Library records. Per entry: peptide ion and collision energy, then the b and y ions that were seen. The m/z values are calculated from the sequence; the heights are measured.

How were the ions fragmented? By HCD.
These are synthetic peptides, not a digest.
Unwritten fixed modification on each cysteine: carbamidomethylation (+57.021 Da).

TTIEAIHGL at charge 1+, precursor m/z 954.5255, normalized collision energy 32
203.103 : 3 b2
316.187 : 2 b3
326.182 : 100 y3
439.266 : 13 y4
445.229 : 14 b4
510.303 : 10 y5
516.266 : 34 b5
629.350 : 9 b6
639.346 : 4 y6
752.430 : 3 y7
766.409 : 17 b7
823.431 : 10 b8

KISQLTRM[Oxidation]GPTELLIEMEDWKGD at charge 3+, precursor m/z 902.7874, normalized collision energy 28
242.186 : 14 b2
319.161 : 68 y3
505.241 : 48 y4
615.337 : 10 b11++
620.267 : 16 y5
679.858 : 41 b12++
736.401 : 74 b13++
792.943 : 100 b14++
849.485 : 53 b15++
880.351 : 25 y7
914.006 : 49 b16++
979.526 : 16 b17++
1009.393 : 35 y8
1044.047 : 11 b18++
1101.561 : 89 b19++
1122.477 : 29 y9
1194.601 : 30 b20++
1233.088 : 31 y21++
1235.561 : 13 y10

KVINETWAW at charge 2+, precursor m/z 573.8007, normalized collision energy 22
205.097 : 66 y1
228.171 : 1 b2
276.134 : 27 y2
341.255 : 6 b3
343.198 : 1 b6++
436.237 : 4 b7++
455.298 : 2 b4
462.214 : 3 y3
471.756 : 4 b8++
563.261 : 3 y4
584.340 : 5 b5
685.388 : 8 b6
692.304 : 1 y5
806.347 : 3 y6
871.467 : 32 b7
919.431 : 2 y7
942.504 : 100 b8

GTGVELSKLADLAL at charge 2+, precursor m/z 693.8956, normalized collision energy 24
132.102 : 17 y1
159.076 : 6 b2
203.139 : 69 y2
216.098 : 4 b3
315.166 : 32 b4
316.223 : 10 y3
431.250 : 11 y4
443.256 : 1 b9++
444.209 : 18 b5
478.774 : 3 b10++
502.287 : 4 y5
536.288 : 51 b11++
557.293 : 26 b6
586.350 : 1 y11++
592.830 : 84 b12++
614.861 : 10 y12++
615.371 : 6 y6
628.348 : 100 b13++
644.325 : 9 b7
743.466 : 12 y7
772.420 : 7 b8
830.498 : 34 y8
885.504 : 12 b9
943.582 : 25 y9
956.541 : 26 b10
1071.568 : 42 b11
1072.625 : 51 y10
1171.693 : 2 y11
1184.652 : 42 b12
1228.715 : 4 y12
1255.689 : 13 b13